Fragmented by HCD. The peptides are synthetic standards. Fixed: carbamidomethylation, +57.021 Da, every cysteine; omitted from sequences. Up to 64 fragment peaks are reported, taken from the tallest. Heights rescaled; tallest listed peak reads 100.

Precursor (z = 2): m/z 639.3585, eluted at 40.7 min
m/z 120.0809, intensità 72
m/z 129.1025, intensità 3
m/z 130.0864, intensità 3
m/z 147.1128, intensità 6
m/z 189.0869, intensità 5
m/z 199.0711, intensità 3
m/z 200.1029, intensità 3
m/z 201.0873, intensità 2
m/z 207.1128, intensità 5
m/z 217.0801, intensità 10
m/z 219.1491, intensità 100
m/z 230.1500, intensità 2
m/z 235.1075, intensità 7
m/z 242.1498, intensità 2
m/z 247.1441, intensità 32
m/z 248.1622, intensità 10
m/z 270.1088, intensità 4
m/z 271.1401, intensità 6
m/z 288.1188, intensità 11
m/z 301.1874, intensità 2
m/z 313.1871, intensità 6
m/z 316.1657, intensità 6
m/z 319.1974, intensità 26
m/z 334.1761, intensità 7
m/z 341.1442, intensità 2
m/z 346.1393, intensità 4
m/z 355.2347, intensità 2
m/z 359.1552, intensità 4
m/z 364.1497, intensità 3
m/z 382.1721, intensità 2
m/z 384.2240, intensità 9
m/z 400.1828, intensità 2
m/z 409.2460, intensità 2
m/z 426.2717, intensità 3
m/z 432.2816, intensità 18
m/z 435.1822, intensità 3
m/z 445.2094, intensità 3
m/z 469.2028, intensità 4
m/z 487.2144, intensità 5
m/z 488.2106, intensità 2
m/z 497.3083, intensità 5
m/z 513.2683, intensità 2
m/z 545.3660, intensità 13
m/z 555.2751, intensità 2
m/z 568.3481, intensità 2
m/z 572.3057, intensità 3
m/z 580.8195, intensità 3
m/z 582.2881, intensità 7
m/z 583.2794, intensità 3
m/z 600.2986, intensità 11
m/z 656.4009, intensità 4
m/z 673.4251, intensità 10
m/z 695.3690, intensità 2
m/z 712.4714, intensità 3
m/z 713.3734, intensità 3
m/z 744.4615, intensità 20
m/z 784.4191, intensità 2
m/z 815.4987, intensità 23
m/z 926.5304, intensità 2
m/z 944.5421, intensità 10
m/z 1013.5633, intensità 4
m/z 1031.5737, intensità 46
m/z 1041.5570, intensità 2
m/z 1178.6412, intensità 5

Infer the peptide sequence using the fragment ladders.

The 2+ precursor ion, m/z 639.3585, has neutral mass 1276.702 Da.

Starting from water plus a proton (19.018), the y series reads from the C-terminus:
y1 147.1128: +128.0950 = K
y2 248.1622: +101.0494 = T
y3 319.1974: +71.0352 = A
y4 432.2816: +113.0842 = L/I
y5 545.3660: +113.0844 = L/I
y6 673.4251: +128.0591 = Q
y7 744.4615: +71.0364 = A
y8 815.4987: +71.0372 = A
y9 944.5421: +129.0434 = E
y10 1031.5737: +87.0316 = S
y11 1178.6412: +147.0675 = F
What remains between the final y ion and the whole peptide (MH+)? 99.07 = V

The b ions, taken from the N-terminus, build up from a proton (1.007):
b2 247.1441: +246.1368 = tentatively F + V, order unknown
b3 334.1761: +87.0320 = S

The matching peptide is VFSEAAQLIATK; 1276.703 Da is its calculated mass. The mass differences alone cannot distinguish L from I.

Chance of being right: 99%
Marked peaks:
mz,ion
120.0809,imm(F)
129.1025,y1-H2O
130.0864,y1-NH3
147.1128,y1
189.0869,int. SE-CO
199.0711,int. SE-H2O
200.1029,int. AQ
201.0873,int. EA
207.1128,int. FS-CO
217.0801,int. SE
219.1491,a2
230.1500,y2-H2O
235.1075,int. FS
242.1498,int. QL
247.1441,b2
248.1622,y2
270.1088,int. SEA-H2O
271.1401,int. AAQ
288.1188,int. SEA
301.1874,y3-H2O
313.1871,int. AQL
316.1657,b3-H2O
319.1974,y3
334.1761,b3
346.1393,int. FSE-H2O
355.2347,int. QLI
359.1552,int. SEAA
364.1497,int. FSE
384.2240,int. AAQL
400.1828,int. EAAQ
426.2717,int. AQLI
432.2816,y4
445.2094,b4-H2O
545.3660,y5
580.8195,y11-H2O²⁺
656.4009,y6-NH3
673.4251,y6
744.4615,y7
815.4987,y8
926.5304,y9-H2O
944.5421,y9
1013.5633,y10-H2O
1031.5737,y10
1178.6412,y11